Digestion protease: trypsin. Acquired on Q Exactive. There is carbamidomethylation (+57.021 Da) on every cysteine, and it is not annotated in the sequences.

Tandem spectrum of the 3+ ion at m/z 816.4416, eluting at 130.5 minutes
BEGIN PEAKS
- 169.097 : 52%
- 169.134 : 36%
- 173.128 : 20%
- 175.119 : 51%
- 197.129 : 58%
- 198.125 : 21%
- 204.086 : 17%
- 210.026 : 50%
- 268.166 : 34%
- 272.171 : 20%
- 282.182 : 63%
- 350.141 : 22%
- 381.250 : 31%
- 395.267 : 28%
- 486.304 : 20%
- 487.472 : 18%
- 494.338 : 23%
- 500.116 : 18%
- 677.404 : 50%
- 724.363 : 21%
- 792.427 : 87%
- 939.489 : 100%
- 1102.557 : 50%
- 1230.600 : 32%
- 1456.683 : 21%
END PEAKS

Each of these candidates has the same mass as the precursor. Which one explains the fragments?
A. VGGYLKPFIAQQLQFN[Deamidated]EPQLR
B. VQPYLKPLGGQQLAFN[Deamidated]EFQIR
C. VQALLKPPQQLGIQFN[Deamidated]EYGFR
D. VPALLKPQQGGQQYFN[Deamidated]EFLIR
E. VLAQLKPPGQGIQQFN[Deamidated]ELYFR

Answer: D (VPALLKPQQGGQQYFN[Deamidated]EFLIR). Number of matched b and y ions: 1 for A, 1 for B, 1 for C, 9 for D and 1 for E.

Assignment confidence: firm
Marked peaks:
| m/z | ion |
|---|---|
| 175.12 | y(1) |
| 677.40 | y(5) |
| 792.43 | y(6) |
| 939.49 | y(7) |
| 1102.56 | y(8) |
| 197.13 | b(2) |
| 268.17 | b(3) |
| 381.25 | b(4) |
| 494.34 | b(5) |
| 169.13 | a(2) |
| 169.10 | PA internal |
| 282.18 | PAL internal |
| 395.27 | PALL internal |